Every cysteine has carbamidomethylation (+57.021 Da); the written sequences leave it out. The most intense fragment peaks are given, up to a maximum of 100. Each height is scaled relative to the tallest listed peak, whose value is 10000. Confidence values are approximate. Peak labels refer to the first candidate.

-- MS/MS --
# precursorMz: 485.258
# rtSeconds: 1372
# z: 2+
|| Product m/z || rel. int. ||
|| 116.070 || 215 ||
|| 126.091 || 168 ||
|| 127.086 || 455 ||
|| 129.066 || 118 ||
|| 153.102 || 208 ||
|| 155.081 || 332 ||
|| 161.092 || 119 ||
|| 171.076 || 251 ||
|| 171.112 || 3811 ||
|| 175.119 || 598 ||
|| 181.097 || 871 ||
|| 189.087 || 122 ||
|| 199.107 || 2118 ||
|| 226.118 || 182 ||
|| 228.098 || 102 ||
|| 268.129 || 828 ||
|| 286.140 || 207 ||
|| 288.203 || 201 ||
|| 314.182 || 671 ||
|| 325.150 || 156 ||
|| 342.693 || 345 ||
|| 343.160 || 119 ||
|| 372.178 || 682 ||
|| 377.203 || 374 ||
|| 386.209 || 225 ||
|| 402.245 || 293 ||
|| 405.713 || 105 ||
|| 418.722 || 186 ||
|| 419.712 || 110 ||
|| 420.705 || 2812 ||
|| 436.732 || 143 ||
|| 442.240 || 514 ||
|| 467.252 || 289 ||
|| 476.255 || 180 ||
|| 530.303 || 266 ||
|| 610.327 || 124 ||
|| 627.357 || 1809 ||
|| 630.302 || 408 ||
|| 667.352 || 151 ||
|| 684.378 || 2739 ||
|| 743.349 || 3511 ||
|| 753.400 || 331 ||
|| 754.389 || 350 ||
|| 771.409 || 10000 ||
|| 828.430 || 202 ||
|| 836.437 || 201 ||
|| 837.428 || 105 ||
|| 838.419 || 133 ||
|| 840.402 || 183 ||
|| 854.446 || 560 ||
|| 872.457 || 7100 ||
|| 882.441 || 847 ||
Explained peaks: y1+ +R (175.119), y2+ +L (288.203), y3+ +N (402.245), y4+ +Q (530.303), y5+ +P (627.357), y5++ (314.182), y6+ +G (684.378), y6++ (342.693), y7+ +S (771.409), y7++ (386.209), y8+ +T (872.457), y8++ (436.732), b2+ +PT (199.107), b3+ +S (286.140), b4+ +G (343.160), y5-NH3+ (610.327), y6-NH3+ (667.352), y7-H2O+ (753.400), y7-NH3+ (754.389), y7-H2O++ (377.203), y8-H2O+ (854.446), b2-H2O+ (181.097), b3-H2O+ (268.129), b4-H2O+ (325.150), a2+ (171.112), parent-H2O++ (476.255), GP-CO internal (127.086), GP internal (155.081), TS-CO internal (161.092), TS-H2O internal (171.076), TS internal (189.087), PQ internal (226.118)
Best match: PTSGPQNLR - firm, 99%
Monoisotopic mass: 968.5039 Da
Protein: Collagen alpha-1(XIV) chain (Col14a1, A6HRH1)
Measured neutral mass: 968.501 Da
Termini: one end was not made by the enzyme
Order taken from the database: none

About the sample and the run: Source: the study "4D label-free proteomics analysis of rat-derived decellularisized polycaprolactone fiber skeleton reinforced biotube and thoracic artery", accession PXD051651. In terms of species, the sample is from Rattus norvegicus. The sample: material: decellularized polycaprolactone fiber reinforced biotube. Proteins were digested with trypsin. The instrument was Orbitrap Fusion, and the fragmentation method was HCD.